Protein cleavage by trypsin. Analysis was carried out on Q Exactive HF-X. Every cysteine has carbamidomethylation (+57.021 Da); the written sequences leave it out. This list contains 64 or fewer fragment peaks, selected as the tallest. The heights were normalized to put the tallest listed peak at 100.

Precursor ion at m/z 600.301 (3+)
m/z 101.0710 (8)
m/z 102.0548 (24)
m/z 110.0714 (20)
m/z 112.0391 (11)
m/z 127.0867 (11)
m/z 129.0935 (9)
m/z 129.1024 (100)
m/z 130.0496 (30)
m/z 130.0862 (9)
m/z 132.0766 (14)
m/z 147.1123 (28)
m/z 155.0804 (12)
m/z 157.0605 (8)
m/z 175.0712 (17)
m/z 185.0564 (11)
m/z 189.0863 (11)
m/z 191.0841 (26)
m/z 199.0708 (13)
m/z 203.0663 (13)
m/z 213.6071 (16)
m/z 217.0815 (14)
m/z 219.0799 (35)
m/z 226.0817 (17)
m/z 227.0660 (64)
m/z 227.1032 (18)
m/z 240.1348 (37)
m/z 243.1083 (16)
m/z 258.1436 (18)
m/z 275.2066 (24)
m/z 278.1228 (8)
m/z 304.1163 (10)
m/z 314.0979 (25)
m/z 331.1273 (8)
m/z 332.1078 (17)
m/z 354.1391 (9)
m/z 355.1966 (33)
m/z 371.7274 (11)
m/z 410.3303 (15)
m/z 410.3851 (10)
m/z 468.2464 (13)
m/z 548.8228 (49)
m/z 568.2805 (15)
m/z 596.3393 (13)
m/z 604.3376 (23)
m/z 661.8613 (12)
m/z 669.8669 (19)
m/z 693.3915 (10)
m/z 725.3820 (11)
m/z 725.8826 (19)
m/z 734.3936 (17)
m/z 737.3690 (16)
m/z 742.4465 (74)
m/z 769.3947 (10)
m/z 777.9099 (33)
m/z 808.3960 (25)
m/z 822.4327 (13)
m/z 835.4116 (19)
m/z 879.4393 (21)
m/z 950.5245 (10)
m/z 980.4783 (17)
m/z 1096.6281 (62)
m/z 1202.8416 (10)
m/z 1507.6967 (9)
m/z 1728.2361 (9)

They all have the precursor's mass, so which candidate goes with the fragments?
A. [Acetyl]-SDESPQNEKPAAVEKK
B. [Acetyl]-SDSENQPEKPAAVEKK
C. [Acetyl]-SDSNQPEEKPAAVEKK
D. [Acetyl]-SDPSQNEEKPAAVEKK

It is B, [Acetyl]-SDSENQPEKPAAVEKK.

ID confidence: 0.99
Annotated peaks: 101.0710 imm. Q, 102.0548 a1, 129.1024 y1-H2O, 130.0496 b1, 130.0862 y1-NH3, 147.1123 y1, 175.0712 int DS-CO, 185.0564 int DS-H2O, 203.0663 int DS, 217.0815 a2, 227.0660 b2-H2O, 227.1032 int PE, 240.1348 int PAA, 243.1083 int NQ, 258.1436 int EK, 275.2066 y2, 304.1163 a3, 314.0979 b3-H2O, 332.1078 b3, 355.1966 int PEK, 371.7274 y7++, 468.2464 int PAAVE, 548.8228 y10++, 596.3393 int PAAVEK, 604.3376 y11-NH3++, 669.8669 y12++, 725.3820 y13-H2O++, 725.8826 y13-NH3++, 734.3936 y13++, 742.4465 y7, 769.3947 y14-NH3++, 777.9099 y14++, 835.4116 y15++, 1096.6281 y10